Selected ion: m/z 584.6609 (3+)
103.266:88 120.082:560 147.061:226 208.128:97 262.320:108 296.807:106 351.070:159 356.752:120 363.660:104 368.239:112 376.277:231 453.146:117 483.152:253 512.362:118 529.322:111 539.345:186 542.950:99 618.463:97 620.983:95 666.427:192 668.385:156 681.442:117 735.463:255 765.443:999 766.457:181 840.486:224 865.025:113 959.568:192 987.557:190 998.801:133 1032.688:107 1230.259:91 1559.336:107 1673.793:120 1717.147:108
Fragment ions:
120.082: F immonium
376.277: y1
539.345: y2
668.385: y3
765.443: y4
840.486: b7
987.557: b8
Best candidate: RIPLSVC[+71.0371]FPEYK[+229.1629] (99%)
Molecular formula: C79[13C]4H131N18[15N]O20S
Backbone bonds with an ion: 5 of 11
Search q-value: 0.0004
From protein: Guanine nucleotide-binding protein G(z) subunit alpha (Gnaz, O70443)
Position in protein: 281-292
Species: Mus musculus
Precursor neutral mass: 1750.961 Da
Stretches of unproven order: R1-C7

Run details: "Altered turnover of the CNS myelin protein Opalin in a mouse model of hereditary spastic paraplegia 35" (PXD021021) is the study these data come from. Species of origin: Mus musculus. Sample details: material: brain myelin; mixed conditions: wild type and FA2H knockout at 6, 13 and 17 months. Digest: trypsin. The mass spectrometer was LTQ Orbitrap Velos. Multiply charged fragments may be listed at their singly charged m/z, since the data were charge-deconvoluted.